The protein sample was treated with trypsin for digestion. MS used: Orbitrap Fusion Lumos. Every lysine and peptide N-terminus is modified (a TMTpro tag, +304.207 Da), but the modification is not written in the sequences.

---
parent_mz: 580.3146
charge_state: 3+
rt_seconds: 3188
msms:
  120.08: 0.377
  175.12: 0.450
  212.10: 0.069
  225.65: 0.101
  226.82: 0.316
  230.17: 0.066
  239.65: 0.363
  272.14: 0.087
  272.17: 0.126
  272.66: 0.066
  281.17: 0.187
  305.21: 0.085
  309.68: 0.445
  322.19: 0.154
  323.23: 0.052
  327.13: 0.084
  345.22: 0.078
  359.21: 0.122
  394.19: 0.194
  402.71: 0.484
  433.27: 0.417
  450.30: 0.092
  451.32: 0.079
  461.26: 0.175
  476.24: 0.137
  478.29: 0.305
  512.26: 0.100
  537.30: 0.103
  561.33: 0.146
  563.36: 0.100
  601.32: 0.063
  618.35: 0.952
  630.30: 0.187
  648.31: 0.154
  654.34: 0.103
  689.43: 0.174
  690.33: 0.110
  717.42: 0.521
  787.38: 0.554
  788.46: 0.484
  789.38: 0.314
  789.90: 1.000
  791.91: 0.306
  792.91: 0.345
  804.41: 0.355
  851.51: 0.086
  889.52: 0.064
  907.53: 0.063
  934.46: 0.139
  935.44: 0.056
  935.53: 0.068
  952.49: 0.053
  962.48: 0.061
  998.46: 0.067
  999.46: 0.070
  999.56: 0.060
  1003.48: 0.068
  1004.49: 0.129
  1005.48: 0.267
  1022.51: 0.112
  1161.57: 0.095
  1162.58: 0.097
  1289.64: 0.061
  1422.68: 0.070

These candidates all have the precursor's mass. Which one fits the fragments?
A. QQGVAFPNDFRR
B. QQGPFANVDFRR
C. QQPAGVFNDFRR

Best fit: A

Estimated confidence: confident
Annotated peaks: 175.12 = y1; 478.29 = y3; 239.65 = y3++; 804.41 = y6; 402.71 = y6++; 476.24 = y7++; 1022.51 = y8; 433.27 = b1; 561.33 = b2; 618.35 = b3; 717.42 = b4; 788.46 = b5; 935.53 = b6; 461.26 = y3-NH3; 690.33 = y5-NH3; 787.38 = y6-NH3; 394.19 = y6-NH3++; 934.46 = y7-NH3; 1005.48 = y8-NH3; 1161.57 = y10-NH3; 1289.64 = y11-NH3; 601.32 = b3-NH3; 689.43 = a4; 907.53 = a6; 212.10 = int PN; 327.13 = int PND; 630.30 = int PNDFR; 120.08 = immonium F; 305.21 = intact tag; 1162.58 = y10-NH3 iso1